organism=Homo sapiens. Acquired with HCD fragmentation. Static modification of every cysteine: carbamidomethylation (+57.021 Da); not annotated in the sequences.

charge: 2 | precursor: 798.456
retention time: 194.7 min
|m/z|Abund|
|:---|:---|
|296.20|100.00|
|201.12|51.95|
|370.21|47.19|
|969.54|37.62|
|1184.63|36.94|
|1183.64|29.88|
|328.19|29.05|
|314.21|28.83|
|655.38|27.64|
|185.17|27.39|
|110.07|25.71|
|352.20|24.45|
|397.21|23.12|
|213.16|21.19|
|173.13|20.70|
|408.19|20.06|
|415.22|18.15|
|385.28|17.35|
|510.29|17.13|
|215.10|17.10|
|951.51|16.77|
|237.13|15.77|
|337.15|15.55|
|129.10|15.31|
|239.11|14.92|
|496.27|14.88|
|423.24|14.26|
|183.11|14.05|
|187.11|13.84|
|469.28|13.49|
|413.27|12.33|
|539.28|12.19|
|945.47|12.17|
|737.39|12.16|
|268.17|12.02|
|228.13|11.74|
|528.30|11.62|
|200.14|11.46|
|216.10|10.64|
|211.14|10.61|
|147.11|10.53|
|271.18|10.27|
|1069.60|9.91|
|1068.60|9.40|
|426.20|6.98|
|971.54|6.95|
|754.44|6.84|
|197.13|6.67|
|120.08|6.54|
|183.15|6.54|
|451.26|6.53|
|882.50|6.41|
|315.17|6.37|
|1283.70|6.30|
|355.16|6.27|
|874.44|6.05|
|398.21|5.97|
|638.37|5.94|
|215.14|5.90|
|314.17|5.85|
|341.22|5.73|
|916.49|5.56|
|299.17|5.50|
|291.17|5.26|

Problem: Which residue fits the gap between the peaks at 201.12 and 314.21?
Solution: That is a gap of 113.09, so it matches leucine or isoleucine (L/I) (residue mass 113.08).

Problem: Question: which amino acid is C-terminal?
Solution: Leucine or isoleucine, L/I.

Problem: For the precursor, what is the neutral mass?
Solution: 1594.897 Da [(m/z − 1.00728) × 2].

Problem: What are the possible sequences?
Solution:
1) LSLVDVSQVSVVHTL [very strong, 99%]

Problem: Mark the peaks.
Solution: 370.21 y3 | 469.28 y4 | 655.38 y6 | 754.44 y7 | 882.50 y8 | 969.54 y9 | 1068.60 y10 | 1183.64 y11 | 201.12 b2 | 314.21 b3 | 413.27 b4 | 528.30 b5 | 215.14 y2-H2O | 352.20 y3-H2O | 451.26 y4-H2O | 183.11 b2-H2O | 296.20 b3-H2O | 510.29 b5-H2O | 173.13 a2 | 385.28 a4 | 185.17 internal LV-CO | 187.11 internal VS | 200.14 internal QV-CO | 213.16 internal LV | 215.10 internal VD | 216.10 internal SQ | 228.13 internal QV | 237.13 internal VH | 239.11 internal HT | 315.17 internal VSQ | 328.19 internal LVD | 415.22 internal SLVD | 423.24 internal SVVH | 110.07 Imm-H | 1069.60 y10 iso1 | 1184.63 y11 iso1

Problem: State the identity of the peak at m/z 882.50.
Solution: The identity of the m/z 882.50 peak is y8: the last 8 residues (QVSVVHTL), charge 1+.

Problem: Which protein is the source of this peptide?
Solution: SPRY domain-containing protein 4 (SPRYD4, Q8WW59), residues 162 to 176.

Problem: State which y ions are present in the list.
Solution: y3, y4, y6, y7, y8, y9, y10 and y11.

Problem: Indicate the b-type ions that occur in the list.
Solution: b2, b3, b4 and b5.